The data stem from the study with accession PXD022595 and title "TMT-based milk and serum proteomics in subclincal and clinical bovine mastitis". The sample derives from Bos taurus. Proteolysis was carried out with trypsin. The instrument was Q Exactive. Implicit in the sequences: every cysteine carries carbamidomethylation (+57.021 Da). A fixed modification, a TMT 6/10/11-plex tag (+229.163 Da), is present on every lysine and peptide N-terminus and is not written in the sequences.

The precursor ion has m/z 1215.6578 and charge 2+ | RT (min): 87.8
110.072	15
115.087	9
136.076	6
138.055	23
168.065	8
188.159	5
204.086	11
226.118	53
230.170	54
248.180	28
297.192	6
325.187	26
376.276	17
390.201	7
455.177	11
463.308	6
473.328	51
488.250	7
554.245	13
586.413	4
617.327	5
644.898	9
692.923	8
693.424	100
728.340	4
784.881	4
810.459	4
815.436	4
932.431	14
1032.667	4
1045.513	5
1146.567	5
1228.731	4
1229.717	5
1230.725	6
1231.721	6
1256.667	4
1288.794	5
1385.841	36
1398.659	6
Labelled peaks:
| m/z | ion |
|---|---|
| 376.276 | y1 +K |
| 473.328 | y2 +P |
| 586.413 | y3 +I |
| 1032.667 | y7 |
| 390.201 | b1 +C |
| 617.327 | b3 +IN |
| 932.431 | b6 +AED |
| 1045.513 | b7 +I |
| 1146.567 | b8 +T |
| 1398.659 | b10 +HN(deam) |
| 728.340 | b11^2 +G |
| 784.881 | b12^2 +I |
| 110.072 | immonium H |
| 136.076 | immonium Y |
| 230.170 | intact tag |
Peptide candidates:
1) CINAEDITHN(deam)GIIYIPK (98%)
Precursor mass error: -0.8 ppm; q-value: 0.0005; Source protein: Pregnancy zone protein (LOC506828, F1MJK3); Protein positions: 639-655; Species: Bos taurus; Order not fixed by the main ion series: I2-N3, A4-D6, H9-N10, I13-Y14